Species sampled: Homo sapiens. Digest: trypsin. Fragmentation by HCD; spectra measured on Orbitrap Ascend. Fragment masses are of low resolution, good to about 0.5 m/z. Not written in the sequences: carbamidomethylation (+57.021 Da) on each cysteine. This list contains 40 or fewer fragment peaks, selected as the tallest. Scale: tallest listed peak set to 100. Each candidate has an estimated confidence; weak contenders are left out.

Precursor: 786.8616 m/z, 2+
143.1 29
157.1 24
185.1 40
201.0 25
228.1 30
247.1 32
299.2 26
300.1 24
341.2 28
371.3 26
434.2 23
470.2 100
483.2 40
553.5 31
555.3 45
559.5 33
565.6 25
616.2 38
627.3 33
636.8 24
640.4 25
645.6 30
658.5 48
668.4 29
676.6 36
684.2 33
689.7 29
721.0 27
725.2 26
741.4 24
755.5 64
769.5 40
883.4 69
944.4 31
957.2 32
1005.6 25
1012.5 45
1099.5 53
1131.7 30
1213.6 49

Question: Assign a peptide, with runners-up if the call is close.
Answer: {"MDLNSEQAEQLER(+10)": "firm"}

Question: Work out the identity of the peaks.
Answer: 185.1 y1; 247.1 b2; 555.3 y4; 684.2 y5; 755.5 y6; 883.4 y7; 1012.5 y8; 1099.5 y9; 1213.6 y10